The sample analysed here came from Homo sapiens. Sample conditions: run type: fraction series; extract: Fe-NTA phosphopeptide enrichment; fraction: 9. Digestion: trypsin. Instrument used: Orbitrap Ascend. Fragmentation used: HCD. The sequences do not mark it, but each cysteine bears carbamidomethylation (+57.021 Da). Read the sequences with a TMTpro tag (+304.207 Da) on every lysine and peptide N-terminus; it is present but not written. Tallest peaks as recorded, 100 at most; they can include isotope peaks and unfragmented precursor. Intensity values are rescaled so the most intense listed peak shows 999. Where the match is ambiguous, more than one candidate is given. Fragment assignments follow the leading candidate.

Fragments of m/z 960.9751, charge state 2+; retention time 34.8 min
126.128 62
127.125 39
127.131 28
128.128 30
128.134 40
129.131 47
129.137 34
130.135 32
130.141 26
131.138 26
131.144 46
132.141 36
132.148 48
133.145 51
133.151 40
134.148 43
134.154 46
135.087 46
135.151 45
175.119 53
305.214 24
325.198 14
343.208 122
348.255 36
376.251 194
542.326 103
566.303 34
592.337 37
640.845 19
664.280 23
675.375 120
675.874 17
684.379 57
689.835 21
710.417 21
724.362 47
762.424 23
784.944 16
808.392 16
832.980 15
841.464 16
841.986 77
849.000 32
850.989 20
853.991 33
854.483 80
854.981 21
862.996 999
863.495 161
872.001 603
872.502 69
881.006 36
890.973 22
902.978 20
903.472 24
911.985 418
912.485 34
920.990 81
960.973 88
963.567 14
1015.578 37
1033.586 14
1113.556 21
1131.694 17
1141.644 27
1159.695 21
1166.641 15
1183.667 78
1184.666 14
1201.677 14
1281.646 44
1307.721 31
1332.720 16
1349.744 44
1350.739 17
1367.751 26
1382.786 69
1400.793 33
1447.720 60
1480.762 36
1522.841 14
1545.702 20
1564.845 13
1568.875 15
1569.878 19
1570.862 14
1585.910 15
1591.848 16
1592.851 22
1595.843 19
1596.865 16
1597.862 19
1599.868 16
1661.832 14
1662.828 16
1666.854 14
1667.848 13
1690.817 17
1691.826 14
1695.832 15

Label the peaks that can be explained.
175.119  y1 +R
343.208  y3 +PA
664.280  y6 +PGS[Phospho]
1113.556  y10
1281.646  y12 +PA
1545.702  y14 +PS[Phospho]
376.251  b1 +A
808.392  b5
325.198  y3-H2O
566.303  y6-H3PO4
762.424  y8-H3PO4
1015.578  y10-H3PO4
1183.667  y12-H3PO4
592.337  y12-H3PO4^2
1447.720  y14-H3PO4
724.362  y14-H3PO4^2
542.326  b3-H3PO4
710.417  b5-H3PO4
963.567  b7-H3PO4
1159.695  b9-H3PO4
1480.762  b12-H3PO4
348.255  a1
911.985  precursor-H3PO4^2
960.973  precursor^2
305.214  whole tag
126.128  reporter
127.125  reporter
127.131  reporter
128.128  reporter
128.134  reporter
129.131  reporter
129.137  reporter
130.135  reporter
130.141  reporter
131.138  reporter
131.144  reporter
132.141  reporter
132.148  reporter
133.145  reporter
133.151  reporter
134.148  reporter
134.154  reporter
135.151  reporter
912.485  precursor-H3PO4^2 iso1
1184.666  y12-H3PO4 iso1

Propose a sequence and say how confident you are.
APS[Phospho]PAPRPVPGS[Phospho]PAR
Match probability: 99%

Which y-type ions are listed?
y1, y3, y6, y10, y12 and y14.

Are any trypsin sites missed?
No.

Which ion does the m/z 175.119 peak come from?
m/z 175.119 = y1; the last residue (R), charge 1+.

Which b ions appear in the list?
b1 and b5.